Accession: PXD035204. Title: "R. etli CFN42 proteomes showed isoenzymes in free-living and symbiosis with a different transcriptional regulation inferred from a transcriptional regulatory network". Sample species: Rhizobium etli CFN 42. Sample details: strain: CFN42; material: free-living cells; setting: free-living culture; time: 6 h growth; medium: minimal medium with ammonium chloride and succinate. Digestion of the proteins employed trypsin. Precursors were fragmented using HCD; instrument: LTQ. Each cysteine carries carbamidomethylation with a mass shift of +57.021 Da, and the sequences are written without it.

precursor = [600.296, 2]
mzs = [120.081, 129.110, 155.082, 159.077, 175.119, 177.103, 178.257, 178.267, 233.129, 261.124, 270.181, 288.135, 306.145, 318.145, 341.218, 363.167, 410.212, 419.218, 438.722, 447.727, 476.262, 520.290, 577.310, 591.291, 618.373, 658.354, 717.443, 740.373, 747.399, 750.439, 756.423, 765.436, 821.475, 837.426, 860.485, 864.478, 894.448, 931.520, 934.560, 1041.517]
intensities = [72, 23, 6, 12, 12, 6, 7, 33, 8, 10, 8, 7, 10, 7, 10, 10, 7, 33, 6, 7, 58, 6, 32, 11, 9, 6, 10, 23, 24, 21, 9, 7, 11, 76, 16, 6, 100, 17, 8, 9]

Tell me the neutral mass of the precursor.
Multiplying (m/z − 1.00728) by 2 gives a neutral mass of 1198.577 Da.

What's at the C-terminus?
Arginine (R).

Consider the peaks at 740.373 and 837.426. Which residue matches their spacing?
The distance between the peaks is 97.053, which fits the residue mass of proline (P), 97.053.

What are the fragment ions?
175.119	y1+ +R
476.262	y4+ +PGF
577.310	y5+ +T
740.373	y6+ +Y
837.426	y7+ +P
419.218	y7++
894.448	y8+ +G
447.727	y8++
1041.517	y9+ +F
159.077	b2+ +TG
306.145	b3+ +F
363.167	b4+ +G
410.212	y7-H2O++
438.722	y8-H2O++
288.135	b3-H2O+
591.291	precursor-H2O++
155.082	internal GP
233.129	internal PY-CO
261.124	internal PY
318.145	internal GPY
120.081	imm F

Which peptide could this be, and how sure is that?
TGFGPYTPGFR (prob. 99%)

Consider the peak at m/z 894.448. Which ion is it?
m/z 894.448 = y8+; the last 8 residues (GPYTPGFR), charge 1+.

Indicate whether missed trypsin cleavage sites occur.
None.